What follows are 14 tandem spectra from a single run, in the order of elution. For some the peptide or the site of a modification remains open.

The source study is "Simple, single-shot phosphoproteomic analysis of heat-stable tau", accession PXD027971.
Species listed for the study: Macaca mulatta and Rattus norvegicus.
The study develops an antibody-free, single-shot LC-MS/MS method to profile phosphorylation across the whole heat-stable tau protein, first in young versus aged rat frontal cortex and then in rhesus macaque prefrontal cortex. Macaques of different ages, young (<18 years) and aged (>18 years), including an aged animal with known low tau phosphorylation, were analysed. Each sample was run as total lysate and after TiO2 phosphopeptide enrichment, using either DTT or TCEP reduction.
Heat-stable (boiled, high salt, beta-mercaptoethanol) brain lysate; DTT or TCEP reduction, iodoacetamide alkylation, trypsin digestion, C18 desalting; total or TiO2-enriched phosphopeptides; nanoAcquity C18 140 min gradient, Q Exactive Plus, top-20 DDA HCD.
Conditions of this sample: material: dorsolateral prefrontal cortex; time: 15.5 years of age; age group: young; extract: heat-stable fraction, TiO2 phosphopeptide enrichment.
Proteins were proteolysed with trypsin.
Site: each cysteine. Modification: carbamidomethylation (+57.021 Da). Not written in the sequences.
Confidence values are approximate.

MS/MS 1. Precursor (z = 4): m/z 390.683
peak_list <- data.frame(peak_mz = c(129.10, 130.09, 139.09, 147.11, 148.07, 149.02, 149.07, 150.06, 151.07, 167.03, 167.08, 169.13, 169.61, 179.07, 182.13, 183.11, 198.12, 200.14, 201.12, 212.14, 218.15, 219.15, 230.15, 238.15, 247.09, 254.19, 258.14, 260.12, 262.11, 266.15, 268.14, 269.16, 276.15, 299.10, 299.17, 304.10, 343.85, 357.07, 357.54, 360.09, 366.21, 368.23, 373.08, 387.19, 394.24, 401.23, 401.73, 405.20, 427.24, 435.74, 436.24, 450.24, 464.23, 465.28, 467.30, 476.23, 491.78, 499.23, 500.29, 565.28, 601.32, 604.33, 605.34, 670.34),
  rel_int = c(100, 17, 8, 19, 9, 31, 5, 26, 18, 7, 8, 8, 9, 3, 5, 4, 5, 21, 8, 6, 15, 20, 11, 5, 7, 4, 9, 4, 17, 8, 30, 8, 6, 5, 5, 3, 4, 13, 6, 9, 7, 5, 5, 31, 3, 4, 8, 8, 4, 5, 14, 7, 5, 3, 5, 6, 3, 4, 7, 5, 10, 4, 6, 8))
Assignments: 147.11 (y_1 +K), 276.15 (y_2 +E), 405.20 (y_3 +E), 601.32 (y_5 +PV), 499.23 (y_8^2 +TKS[Phospho]), 200.14 (b_2 +AK), 129.10 (y_1-18), 130.09 (y_1-17), 258.14 (y_2-18), 387.19 (y_3-18), 670.34 (y_6-98), 450.24 (y_8-98^2), 182.13 (b_2-18), 183.11 (b_2-17), 269.16 (b_3-98), 366.21 (b_4-98), 465.28 (b_5-98)
Top candidate: AKS[Phospho]PVTKS[Phospho]PVEEK (probable, 90%); else AKS[Phospho]PVT[Phospho]KSPVEEK (unlikely, 10%)
The doubt is over which residue is modified.

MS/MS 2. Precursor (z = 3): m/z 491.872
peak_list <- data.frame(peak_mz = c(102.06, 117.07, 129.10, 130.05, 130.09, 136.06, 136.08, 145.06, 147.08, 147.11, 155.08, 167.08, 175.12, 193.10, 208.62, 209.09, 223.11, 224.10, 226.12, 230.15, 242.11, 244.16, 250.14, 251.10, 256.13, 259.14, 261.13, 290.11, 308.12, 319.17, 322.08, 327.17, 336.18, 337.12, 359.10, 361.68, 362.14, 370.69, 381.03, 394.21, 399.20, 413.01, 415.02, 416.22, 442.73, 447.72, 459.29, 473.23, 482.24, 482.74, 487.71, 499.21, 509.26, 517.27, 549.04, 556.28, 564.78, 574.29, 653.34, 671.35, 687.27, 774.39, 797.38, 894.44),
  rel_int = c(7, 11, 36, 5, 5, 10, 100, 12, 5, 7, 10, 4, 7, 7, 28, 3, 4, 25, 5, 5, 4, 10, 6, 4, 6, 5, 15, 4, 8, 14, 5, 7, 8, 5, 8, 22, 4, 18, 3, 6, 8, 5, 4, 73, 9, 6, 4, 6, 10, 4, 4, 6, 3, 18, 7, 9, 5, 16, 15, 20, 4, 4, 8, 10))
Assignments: 175.12 (y_1 +R), 319.17 (y_3 +GS), 416.22 (y_4 +P), 208.62 (y_4^2), 517.27 (y_5 +T), 259.14 (y_5^2), 574.29 (y_6 +G), 671.35 (y_7 +P), 336.18 (y_7^2), 145.06 (b_2 +SG), 308.12 (b_3 +Y), 399.20 (y_4-17), 250.14 (y_5-18^2), 556.28 (y_6-18), 653.34 (y_7-18), 327.17 (y_7-18^2), 370.69 (y_8-98^2), 797.38 (y_9-98), 894.44 (y_10-98), 447.72 (y_10-98^2), 487.71 (y_10-18^2), 290.11 (b_3-18), 117.07 (a_2), 155.08 (int. PG), 223.11 (int. YS-28), 224.10 (int. SPG-18), 242.11 (int. SPG), 251.10 (int. YS), 256.13 (int. PGT), 322.08 (int. PGS[Phospho]), 136.08 (immonium Y)
Top candidate: SGYSSPGS[Phospho]PGTPGSR (confident, 99%)

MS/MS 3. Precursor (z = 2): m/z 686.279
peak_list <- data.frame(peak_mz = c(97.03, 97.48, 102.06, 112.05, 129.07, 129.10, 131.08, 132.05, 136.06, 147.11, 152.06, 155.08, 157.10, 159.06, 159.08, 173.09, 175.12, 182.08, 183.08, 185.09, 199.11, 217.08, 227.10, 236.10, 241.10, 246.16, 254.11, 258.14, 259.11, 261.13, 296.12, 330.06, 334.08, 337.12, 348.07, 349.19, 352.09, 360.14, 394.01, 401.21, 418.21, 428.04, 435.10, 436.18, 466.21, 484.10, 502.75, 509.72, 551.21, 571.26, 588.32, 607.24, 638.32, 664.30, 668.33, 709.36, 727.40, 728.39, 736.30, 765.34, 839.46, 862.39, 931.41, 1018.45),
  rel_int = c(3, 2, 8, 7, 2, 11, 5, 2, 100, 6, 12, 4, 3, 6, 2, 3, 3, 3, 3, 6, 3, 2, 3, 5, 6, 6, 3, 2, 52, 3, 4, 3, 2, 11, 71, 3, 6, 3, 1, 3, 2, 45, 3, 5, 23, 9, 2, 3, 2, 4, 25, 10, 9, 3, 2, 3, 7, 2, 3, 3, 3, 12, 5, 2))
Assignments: 147.11 (y_1 +K), 436.18 (y_3 +CE), 551.21 (y_4 +D), 664.30 (y_5 +L), 765.34 (y_6 +T), 862.39 (y_7 +P), 607.24 (y_10^2 +PSS[Phospho]), 159.08 (b_2 +SA), 129.10 (y_1-18), 258.14 (y_2-18), 931.41 (y_8-98), 466.21 (y_8-98^2), 1018.45 (y_9-98), 509.72 (y_9-98^2), 131.08 (a_2), 102.06 (immonium E)
Top candidate: SAPSS[Phospho]PTLDCEK (probable, 90%)

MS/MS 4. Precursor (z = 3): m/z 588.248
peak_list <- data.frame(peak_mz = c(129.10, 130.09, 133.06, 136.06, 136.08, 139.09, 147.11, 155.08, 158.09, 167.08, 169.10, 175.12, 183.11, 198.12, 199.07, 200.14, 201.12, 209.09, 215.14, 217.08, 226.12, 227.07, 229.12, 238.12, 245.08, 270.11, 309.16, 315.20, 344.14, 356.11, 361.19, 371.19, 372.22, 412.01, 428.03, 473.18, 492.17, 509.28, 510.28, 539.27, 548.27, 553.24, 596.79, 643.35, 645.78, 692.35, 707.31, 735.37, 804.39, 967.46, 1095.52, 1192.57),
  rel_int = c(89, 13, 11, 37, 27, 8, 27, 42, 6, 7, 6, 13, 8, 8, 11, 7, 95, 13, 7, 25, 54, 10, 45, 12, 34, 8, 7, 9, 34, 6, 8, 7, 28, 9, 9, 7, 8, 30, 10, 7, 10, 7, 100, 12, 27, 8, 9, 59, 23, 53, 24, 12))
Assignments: 147.11 (y_1 +K), 315.20 (y_3 +PA), 372.22 (y_4 +G), 509.28 (y_5 +H), 735.37 (y_7 +PE), 645.78 (y_12^2), 229.12 (b_2 +VE), 344.14 (b_3 +D), 473.18 (b_4 +E), 129.10 (y_1-18), 130.09 (y_1-17), 200.14 (y_2-18), 804.39 (y_8-98), 967.46 (y_9-98), 1095.52 (y_11-98), 548.27 (y_11-98^2), 1192.57 (y_12-98), 596.79 (y_12-98^2), 201.12 (a_2), 155.08 (int. PG), 169.10 (int. PA), 217.08 (int. ED-28), 226.12 (int. PGA), 227.07 (int. ED-18), 245.08 (int. ED), 136.08 (immonium Y)
Top candidate: VEDEPGAYS[Phospho]PEHGPAK (confident, 99%)

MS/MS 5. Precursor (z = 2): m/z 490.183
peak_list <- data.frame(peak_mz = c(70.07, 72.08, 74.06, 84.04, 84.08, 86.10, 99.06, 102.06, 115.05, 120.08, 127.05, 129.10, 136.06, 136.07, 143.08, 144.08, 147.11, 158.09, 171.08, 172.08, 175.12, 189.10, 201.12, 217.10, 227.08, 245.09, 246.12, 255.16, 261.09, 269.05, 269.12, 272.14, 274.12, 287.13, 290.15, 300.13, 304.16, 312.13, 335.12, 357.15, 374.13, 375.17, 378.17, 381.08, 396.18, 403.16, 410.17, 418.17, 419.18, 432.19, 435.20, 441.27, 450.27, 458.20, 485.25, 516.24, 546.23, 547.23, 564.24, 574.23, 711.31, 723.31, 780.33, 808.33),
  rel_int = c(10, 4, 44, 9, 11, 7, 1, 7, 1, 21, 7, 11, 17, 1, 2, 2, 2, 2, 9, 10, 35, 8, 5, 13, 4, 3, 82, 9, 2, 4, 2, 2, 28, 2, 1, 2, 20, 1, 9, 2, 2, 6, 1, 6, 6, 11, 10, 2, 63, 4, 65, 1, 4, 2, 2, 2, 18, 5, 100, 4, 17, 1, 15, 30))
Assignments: 175.12 (y_1 +R), 304.16 (y_2 +E), 435.20 (y_3 +M), 564.24 (y_4 +E), 711.31 (y_5 +F), 269.05 (b_2 +TS[Phospho]), 158.09 (y_1-17), 287.13 (y_2-17), 418.17 (y_3-17), 546.23 (y_4-18), 780.33 (y_6-98), 171.08 (b_2-98), 74.06 (a_1), 261.09 (int. EM), 84.04 (immonium E-18), 102.06 (immonium E), 120.08 (immonium F)
Top candidate: TS[Phospho]FEMER (confident, 98%)

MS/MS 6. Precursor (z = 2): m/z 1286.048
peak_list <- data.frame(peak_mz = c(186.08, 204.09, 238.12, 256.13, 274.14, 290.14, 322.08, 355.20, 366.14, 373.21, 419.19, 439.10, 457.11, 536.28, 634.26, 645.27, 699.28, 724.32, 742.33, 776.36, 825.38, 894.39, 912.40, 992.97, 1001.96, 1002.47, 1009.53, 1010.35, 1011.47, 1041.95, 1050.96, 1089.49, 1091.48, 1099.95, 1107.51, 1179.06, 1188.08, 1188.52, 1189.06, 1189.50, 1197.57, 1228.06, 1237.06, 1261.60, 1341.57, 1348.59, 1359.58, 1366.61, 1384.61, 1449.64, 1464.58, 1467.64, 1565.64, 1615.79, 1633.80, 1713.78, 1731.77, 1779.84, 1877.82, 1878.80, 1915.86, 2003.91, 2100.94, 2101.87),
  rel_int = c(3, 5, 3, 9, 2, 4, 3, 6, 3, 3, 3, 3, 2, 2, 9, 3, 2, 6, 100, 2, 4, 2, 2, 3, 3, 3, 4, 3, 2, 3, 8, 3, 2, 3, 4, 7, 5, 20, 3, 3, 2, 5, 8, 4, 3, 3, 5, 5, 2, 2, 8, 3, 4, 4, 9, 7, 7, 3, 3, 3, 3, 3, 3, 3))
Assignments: 290.14 (y_2 +DR), 419.19 (y_3 +E), 645.27 (y_5 +PE), 742.33 (y_6 +P), 1464.58 (y_12), 1565.64 (y_13 +T), 1877.82 (y_16 +PSK), 2101.87 (y_18 +GS[Phospho]), 1099.95 (y_19^2 +P), 274.14 (b_3 +ATT), 373.21 (b_4 +V), 1107.51 (b_11), 724.32 (y_6-18), 825.38 (y_7-98), 912.40 (y_8-98), 1011.47 (y_9-98), 1366.61 (y_12-98), 1467.64 (y_13-98), 1779.84 (y_16-98), 2100.94 (y_19-98), 1050.96 (y_19-98^2), 256.13 (b_3-18), 355.20 (b_4-18), 1009.53 (b_11-98), 1089.49 (b_11-18), 1731.77 (b_17-98), 1237.06 (parent-98^2), 322.08 (int. PGS[Phospho]), 634.26 (int. PGS[Phospho]PSK)
Top candidate: ATTVPGS[Phospho]PSKTPEEVST[Phospho]PPEEDR (probable, 95%)

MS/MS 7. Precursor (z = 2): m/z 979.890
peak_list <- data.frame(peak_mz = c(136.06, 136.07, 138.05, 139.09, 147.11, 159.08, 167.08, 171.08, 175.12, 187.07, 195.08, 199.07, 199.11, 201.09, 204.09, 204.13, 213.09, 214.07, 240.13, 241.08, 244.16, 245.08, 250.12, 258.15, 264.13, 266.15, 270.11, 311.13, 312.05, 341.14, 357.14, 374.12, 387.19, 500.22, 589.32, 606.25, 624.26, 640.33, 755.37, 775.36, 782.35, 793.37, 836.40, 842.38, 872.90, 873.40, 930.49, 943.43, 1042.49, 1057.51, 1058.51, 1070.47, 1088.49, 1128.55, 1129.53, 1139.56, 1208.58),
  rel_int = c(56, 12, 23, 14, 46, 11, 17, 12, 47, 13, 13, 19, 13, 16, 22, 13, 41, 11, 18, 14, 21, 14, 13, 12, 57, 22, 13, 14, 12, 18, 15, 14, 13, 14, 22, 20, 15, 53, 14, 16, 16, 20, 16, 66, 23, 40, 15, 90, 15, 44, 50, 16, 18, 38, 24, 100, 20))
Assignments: 147.11 (y_1 +K), 640.33 (y_6), 842.38 (y_8 +SD), 943.43 (y_9 +T), 1042.49 (y_10 +V), 1139.56 (y_11 +P), 159.08 (b_2 +SA), 1208.58 (y_12-98), 270.11 (b_3-18), 357.14 (b_4-98)
Top candidate: SAES[Phospho]PTS[Phospho]PVTSDTGSTFK (probable, 90%); else S[Phospho]AESPTS[Phospho]PVTSDTGSTFK (unlikely, 5%)
The doubt is over which residue is modified.

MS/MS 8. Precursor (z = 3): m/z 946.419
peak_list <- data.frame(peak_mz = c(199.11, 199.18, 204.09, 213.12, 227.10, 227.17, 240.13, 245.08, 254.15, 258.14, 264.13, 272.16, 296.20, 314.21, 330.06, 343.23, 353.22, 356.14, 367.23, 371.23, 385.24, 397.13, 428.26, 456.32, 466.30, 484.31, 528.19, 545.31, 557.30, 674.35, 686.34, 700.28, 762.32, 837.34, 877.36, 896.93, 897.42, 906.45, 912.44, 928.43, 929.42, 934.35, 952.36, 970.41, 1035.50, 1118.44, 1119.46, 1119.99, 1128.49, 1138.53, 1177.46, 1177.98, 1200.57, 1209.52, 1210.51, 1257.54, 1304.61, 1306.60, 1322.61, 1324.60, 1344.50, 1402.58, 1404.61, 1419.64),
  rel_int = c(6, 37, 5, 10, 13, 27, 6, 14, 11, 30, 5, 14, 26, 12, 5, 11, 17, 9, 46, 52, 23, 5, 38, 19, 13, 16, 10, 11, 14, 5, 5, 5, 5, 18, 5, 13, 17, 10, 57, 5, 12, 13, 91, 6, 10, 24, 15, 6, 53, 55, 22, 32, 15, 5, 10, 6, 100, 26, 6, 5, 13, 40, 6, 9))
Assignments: 428.26 (y_4), 557.30 (y_5 +E), 686.34 (y_6 +E), 912.44 (y_8 +PE), 1138.53 (y_10 +PE), 1402.58 (y_12 +PS[Phospho]), 1177.46 (y_21^2), 227.17 (b_2 +LL), 314.21 (b_3 +S), 385.24 (b_4 +A), 484.31 (b_5 +V), 1304.61 (y_12-98), 1419.64 (y_13-98), 1128.49 (y_21-98^2), 296.20 (b_3-18), 367.23 (b_4-18), 466.30 (b_5-18), 199.18 (a_2), 456.32 (a_5), 199.11 (int. PE-28), 227.10 (int. PE), 240.13 (int. SAV-18), 254.15 (int. PGV), 258.14 (int. SAV), 272.16 (int. LSA), 356.14 (int. PEE), 371.23 (int. LSAV), 528.19 (int. PEEGD)
Top candidate: LLSAVPEEGDATHDPS[Phospho]PEPEEEPGVR (probable, 90%)

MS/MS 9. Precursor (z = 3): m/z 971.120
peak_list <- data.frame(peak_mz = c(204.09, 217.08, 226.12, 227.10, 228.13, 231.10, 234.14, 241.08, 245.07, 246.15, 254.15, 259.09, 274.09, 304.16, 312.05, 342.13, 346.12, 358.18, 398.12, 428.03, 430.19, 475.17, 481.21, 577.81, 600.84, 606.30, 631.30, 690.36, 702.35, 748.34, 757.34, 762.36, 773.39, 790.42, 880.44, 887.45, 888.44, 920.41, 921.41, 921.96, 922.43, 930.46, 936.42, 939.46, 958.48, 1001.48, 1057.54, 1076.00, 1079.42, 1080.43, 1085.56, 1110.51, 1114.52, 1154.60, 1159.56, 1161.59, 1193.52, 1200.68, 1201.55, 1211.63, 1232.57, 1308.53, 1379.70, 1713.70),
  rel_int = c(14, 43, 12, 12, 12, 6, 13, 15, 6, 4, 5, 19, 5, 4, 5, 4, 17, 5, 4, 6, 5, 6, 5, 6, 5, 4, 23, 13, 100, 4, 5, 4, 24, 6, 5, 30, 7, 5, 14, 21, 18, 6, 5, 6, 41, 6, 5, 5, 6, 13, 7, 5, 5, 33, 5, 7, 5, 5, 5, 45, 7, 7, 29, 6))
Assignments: 234.14 (y_2 +SK), 773.39 (y_7), 887.45 (y_8 +N), 958.48 (y_9 +A), 1057.54 (y_10 +V), 1154.60 (y_11 +P), 577.81 (y_11^2), 1211.63 (y_12 +G), 1379.70 (y_14 +PA), 690.36 (y_14^2), 930.46 (y_18^2), 217.08 (b_2 +SE), 346.12 (b_3 +E), 475.17 (b_4 +E), 921.96 (y_18-17^2), 1159.56 (y_22-18^2), 226.12 (int. PAG), 227.10 (int. PE), 231.10 (int. ET), 241.08 (int. EE-18), 254.15 (int. GPV), 259.09 (int. EE), 481.21 (int. THQN)
Top candidate: SEEETS[Phospho]PLVTHQNPAGPVANAPELESK (likely, 80%); else SEEET[Phospho]SPLVTHQNPAGPVANAPELESK (unlikely, 10%)
The doubt is over which residue is modified.

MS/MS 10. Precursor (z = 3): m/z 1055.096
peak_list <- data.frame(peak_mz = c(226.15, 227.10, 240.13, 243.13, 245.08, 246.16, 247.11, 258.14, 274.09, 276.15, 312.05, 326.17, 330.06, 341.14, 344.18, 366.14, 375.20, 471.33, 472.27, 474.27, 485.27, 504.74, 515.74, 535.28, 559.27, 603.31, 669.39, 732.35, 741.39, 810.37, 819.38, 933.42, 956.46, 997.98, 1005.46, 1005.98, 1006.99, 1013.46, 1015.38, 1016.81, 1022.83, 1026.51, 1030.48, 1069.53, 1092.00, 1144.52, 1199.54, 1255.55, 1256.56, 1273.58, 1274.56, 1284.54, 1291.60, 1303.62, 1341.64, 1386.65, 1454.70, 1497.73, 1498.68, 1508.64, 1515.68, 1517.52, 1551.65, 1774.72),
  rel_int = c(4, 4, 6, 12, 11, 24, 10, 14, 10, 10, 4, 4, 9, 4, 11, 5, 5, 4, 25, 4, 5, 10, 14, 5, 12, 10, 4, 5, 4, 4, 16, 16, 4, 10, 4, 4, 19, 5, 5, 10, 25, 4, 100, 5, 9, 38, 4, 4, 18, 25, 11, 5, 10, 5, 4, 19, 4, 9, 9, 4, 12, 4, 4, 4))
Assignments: 246.16 (y_2 +AR), 375.20 (y_3 +E), 474.27 (y_4 +V), 603.31 (y_5 +E), 732.35 (y_6 +E), 819.38 (y_7 +S), 933.42 (y_8 +N), 1030.48 (y_9 +P), 515.74 (y_9^2), 1144.52 (y_10 +N), 1386.65 (y_12 +LE), 1515.68 (y_13 +E), 1255.55 (y_11-18), 243.13 (int. IE), 326.17 (int. TIE-18), 341.14 (int. ENP), 344.18 (int. TIE)
Top candidate: DNDDDQS[Phospho]DKGTYTIELENPNSEEVEAR (possible, 45%); else DNDDDQSDKGT[Phospho]YTIELENPNSEEVEAR (unlikely, 30%); else DNDDDQSDKGTYT[Phospho]IELENPNSEEVEAR (unlikely, 15%); else DNDDDQSDKGTY[Phospho]TIELENPNSEEVEAR (unlikely, 5%)
The doubt is over which residue is modified.

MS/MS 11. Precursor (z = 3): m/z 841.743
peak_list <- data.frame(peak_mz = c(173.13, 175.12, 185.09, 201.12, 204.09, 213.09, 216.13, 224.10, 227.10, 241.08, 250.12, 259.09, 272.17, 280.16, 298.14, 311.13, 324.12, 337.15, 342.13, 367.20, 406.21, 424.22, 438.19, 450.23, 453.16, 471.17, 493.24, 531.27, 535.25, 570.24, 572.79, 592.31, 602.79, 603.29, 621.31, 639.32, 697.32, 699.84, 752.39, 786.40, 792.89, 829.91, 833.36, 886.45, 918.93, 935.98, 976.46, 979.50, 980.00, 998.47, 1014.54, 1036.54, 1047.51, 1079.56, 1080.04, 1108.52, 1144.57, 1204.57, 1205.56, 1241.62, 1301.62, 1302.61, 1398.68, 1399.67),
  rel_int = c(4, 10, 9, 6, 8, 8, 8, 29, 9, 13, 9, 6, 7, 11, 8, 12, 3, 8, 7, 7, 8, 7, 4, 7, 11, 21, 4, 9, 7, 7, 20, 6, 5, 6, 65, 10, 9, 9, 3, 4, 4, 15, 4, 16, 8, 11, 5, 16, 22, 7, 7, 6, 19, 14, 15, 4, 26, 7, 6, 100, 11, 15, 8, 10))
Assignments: 175.12 (y_1 +R), 272.17 (y_2 +P), 1047.51 (y_9), 1144.57 (y_10 +P), 572.79 (y_10^2), 1241.62 (y_11 +P), 621.31 (y_11^2), 786.40 (y_14^2 +DSK), 829.91 (y_15^2 +S), 886.45 (y_16^2 +L), 935.98 (y_17^2 +V), 979.50 (y_18^2 +S), 1079.56 (y_20^2 +SL), 752.39 (y_21^3 +P), 173.13 (int. SL-28), 185.09 (int. PS), 201.12 (int. SL), 216.13 (int. SK), 980.00 (y_18^2 isotope)
Top candidate: S[Phospho]TPSLSVLSDSKPPPSTYQQAPR (possible, 55%); else ST[Phospho]PSLSVLSDSKPPPSTYQQAPR (possible, 40%); else STPS[Phospho]LSVLSDSKPPPSTYQQAPR (unlikely, 5%)
The doubt is over which residue is modified.

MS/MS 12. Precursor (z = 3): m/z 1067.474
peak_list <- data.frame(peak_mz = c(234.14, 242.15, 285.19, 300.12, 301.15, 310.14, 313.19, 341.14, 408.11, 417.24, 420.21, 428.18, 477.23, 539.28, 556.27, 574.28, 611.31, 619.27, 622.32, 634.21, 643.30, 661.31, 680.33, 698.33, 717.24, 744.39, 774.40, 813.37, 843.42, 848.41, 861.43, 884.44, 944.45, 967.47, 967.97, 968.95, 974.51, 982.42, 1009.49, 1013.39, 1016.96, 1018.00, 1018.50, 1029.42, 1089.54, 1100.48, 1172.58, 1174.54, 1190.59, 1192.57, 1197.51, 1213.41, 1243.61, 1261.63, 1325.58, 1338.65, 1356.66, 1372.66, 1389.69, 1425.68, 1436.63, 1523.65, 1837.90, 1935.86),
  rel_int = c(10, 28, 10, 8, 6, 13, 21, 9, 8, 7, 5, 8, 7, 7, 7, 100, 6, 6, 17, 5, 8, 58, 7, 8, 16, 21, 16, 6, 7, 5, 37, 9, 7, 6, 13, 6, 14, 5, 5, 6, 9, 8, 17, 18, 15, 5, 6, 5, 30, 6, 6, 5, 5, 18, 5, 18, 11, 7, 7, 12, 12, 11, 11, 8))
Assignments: 234.14 (y_2 +SK), 420.21 (y_4 +GE), 477.23 (y_5 +G), 574.28 (y_6 +P), 661.31 (y_7 +S), 774.40 (y_8 +L), 861.43 (y_9 +S), 974.51 (y_10 +L), 1089.54 (y_11 +D), 1190.59 (y_12 +T), 1261.63 (y_13 +A), 1389.69 (y_14 +Q), 242.15 (b_3 +AGL), 313.19 (b_4 +A), 539.28 (b_6 +PE), 556.27 (y_6-18), 643.30 (y_7-18), 843.42 (y_9-18), 1172.58 (y_12-18), 1243.61 (y_13-18), 1372.66 (y_14-17), 944.45 (y_20-18^2), 622.32 (b_7-98), 848.41 (b_9-98), 1029.42 (b_10-98), 1197.51 (b_12-98), 1325.58 (b_14-98), 285.19 (a_4), 301.15 (int. TAQ), 341.14 (int. PGGE), 408.11 (int. PET[Phospho]), 428.18 (int. PGGES), 634.21 (int. PET[Phospho]PE)
Top candidate: AGLAPET[Phospho]PET[Phospho]PAGASETAQATDLSLSPGGESK (likely, 80%); else AGLAPET[Phospho]PETPAGAS[Phospho]ETAQATDLSLSPGGESK (unlikely, 10%)
The doubt is over which residue is modified.

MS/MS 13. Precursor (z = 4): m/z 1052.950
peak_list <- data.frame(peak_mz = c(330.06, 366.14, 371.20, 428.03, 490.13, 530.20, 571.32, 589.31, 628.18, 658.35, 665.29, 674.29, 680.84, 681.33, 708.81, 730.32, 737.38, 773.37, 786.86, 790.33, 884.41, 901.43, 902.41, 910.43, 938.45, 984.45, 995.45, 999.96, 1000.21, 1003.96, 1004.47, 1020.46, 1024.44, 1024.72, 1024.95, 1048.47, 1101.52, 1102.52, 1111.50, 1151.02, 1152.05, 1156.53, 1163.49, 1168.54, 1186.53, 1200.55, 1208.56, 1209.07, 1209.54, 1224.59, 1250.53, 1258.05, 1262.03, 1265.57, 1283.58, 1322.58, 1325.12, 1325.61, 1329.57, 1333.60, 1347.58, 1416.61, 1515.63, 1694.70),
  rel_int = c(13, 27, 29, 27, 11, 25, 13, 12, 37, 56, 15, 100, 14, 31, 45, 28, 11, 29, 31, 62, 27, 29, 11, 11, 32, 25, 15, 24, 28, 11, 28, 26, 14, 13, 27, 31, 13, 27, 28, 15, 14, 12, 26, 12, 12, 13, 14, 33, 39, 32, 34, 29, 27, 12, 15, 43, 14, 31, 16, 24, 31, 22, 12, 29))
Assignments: 371.20 (y_3 +SHK), 571.32 (y_5 +SL), 658.35 (y_6 +S), 773.37 (y_7 +D), 901.43 (y_8 +Q), 1048.47 (y_9 +M[Oxidation]), 1163.49 (y_10 +D), 1250.53 (y_11 +S), 1347.58 (y_12 +P), 674.29 (y_12^2), 910.43 (b_17^2), 1209.07 (b_23^2), 884.41 (y_8-17), 1186.53 (y_11-64), 1283.58 (y_12-64), 1329.57 (y_12-18), 665.29 (y_12-18^2), 1416.61 (y_13-98), 708.81 (y_13-98^2), 790.33 (y_14-98^2), 1694.70 (y_15-98), 490.13 (b_4-18), 628.18 (b_5-17), 1322.58 (b_13-17), 730.32 (b_14-17^2), 786.86 (b_15-17^2), 1151.02 (b_22-17^2), 1200.55 (b_23-17^2), 1258.05 (b_24-17^2)
Top candidate: QS[Phospho]PDHPTVGAGVLHITENGPTEVDYS[Phospho]PSDM[Oxidation]QDSSLSHK (probable, 85%)

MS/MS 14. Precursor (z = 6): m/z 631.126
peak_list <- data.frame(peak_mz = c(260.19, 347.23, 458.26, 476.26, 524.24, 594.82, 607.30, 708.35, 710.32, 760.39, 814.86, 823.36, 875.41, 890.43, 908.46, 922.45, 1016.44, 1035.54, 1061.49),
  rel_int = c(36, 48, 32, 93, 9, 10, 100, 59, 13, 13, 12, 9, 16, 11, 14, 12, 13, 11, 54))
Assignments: 260.19 (y_2 +LK), 347.23 (y_3 +S), 476.26 (y_4 +E), 607.30 (y_5 +M), 708.35 (y_6 +T), 908.46 (y_8 +SL), 594.82 (b_11^2), 458.26 (y_4-18), 823.36 (y_15-98^2)
Top candidate: VAKPDLVHQEAVDKEESYES[Phospho]SGEHESLTMESLK (possible, 40%); else VAKPDLVHQEAVDKEESYESS[Phospho]GEHESLTMESLK (unlikely, 30%); else VAKPDLVHQEAVDKEES[Phospho]YESSGEHESLTMESLK (unlikely, 15%)
The doubt is over which residue is modified.